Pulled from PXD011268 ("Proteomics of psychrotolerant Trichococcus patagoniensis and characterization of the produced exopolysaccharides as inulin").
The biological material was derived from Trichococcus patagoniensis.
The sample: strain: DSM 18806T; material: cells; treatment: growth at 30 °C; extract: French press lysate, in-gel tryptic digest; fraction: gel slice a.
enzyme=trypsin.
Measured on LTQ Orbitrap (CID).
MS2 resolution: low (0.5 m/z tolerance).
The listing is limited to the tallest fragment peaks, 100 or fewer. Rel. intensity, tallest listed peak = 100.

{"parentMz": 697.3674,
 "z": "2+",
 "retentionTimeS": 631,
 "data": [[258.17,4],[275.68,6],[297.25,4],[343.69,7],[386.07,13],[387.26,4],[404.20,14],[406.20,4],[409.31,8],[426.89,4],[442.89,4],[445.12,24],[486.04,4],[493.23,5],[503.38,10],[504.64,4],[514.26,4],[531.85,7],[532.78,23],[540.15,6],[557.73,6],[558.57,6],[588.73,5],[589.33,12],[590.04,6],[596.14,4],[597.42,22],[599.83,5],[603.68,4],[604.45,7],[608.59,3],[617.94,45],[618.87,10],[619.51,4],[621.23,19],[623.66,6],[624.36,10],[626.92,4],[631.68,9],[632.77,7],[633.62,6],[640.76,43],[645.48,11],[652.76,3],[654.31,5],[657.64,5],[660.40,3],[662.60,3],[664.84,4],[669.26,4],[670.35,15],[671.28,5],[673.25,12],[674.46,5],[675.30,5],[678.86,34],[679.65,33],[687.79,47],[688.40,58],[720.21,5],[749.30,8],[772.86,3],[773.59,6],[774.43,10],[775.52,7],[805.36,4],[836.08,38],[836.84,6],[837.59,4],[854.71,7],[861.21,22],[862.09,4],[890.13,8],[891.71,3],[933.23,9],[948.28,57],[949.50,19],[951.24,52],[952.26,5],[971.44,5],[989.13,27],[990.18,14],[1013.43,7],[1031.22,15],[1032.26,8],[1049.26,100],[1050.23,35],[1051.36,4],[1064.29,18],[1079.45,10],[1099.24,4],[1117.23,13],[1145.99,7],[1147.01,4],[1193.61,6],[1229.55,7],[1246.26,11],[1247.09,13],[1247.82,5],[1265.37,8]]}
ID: ISELDSKQSSATK
Probability correct: 0.99
Formula: C57H100N16O24 | Theoretical neutral mass: 1392.7096 Da | Precursor mass error: +7.6 ppm | Explained intensity: 26% | Bond coverage: 10 of 12 | Organism: Trichococcus patagoniensis | Precursor neutral mass: 1392.720 Da | Residues the ladder does not order: S10-T12
Annotated peaks: y4 at 406.20, y5 +S at 493.23, y6 +Q at 621.23, y7 +K at 749.30, y8 +S at 836.08, y9 +D at 951.24, y10 +L at 1064.29, y10 2+ at 532.78, y11 2+ +E at 597.42, y12 2+ +S at 640.76, b12 2+ at 624.36, y9-H2O at 933.23, b5-H2O at 540.15, b12-H2O at 1229.55, p-H2O 2+ at 688.40, y9 13C at 952.26